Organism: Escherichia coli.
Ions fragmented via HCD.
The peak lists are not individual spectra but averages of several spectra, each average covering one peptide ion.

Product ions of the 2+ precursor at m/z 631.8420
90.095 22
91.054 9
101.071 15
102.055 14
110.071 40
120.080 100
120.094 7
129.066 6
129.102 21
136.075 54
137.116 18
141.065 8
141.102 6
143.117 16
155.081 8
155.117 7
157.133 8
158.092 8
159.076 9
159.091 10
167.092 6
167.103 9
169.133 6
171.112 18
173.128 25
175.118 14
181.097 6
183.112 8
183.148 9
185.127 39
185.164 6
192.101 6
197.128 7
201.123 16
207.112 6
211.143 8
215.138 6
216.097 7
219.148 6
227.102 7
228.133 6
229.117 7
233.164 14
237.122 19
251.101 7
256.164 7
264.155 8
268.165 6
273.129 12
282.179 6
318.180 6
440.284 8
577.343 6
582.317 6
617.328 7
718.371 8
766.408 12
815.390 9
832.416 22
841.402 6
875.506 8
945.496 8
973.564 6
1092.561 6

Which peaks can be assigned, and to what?
185.127 y1+ +R[Label:13C(6)15N(4)], 617.328 y5+, 718.371 y6+ +T, 832.416 y7+ +N, 945.496 y8+ +I, 1092.561 y9+ +F, 582.317 y10++ +A, 171.112 b2+ +VA, 318.180 b3+ +F, 815.390 y7-NH3+, 143.117 a2+, 120.080 immonium F

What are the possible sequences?
VAFINTGFLDR[Label:13C(6)15N(4)]
How sure: 99%